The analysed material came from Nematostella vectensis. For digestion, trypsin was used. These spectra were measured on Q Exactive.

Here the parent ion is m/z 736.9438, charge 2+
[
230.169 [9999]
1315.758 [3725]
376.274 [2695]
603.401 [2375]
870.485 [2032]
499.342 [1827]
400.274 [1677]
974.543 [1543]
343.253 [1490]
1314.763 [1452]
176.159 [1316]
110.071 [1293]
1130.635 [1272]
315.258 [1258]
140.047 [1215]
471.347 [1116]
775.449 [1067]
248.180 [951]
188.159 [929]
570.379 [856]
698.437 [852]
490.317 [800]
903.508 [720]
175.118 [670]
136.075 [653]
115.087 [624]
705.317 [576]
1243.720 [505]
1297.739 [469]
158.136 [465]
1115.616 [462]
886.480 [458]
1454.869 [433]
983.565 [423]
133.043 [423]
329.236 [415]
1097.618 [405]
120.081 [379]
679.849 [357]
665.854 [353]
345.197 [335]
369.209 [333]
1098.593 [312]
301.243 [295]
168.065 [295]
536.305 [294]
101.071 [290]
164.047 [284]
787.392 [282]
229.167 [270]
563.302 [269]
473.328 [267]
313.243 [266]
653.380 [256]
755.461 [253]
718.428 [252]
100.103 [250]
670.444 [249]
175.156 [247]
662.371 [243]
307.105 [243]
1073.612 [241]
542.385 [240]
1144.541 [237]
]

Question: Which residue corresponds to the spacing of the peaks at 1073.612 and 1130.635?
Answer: The residue mass of glycine (G) is 57.021, which matches the gap of 57.023.

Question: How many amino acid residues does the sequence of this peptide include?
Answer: It has 10 residues.

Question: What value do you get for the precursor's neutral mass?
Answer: Subtract 1.00728 from the m/z and multiply the result by 2: 1471.873 Da.

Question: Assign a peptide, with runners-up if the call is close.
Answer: [TMT6plex]-LGVAQGDLNK[TMT6plex]
Chance of being right: 0.99

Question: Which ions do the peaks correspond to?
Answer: {"y1": 376.274, "y2": 490.317, "y3": 603.401, "y4": 718.428, "y5": 775.449, "y6": 903.508, "y7": 974.543, "y8": 1073.612, "y9": 1130.635, "b1": 343.253, "b2": 400.274, "b3": 499.342, "b4": 570.379, "b5": 698.437, "b6": 755.461, "b7": 870.485, "b8": 983.565, "b9": 1097.618, "y6-NH3": 886.480, "a1": 315.258, "a3": 471.347, "a4": 542.385, "a5": 670.444, "immonium Q": 101.071, "whole tag": 230.169}

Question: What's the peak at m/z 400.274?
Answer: Peak at m/z 400.274, assigned b2: the first 2 residues (LG), charge 1+.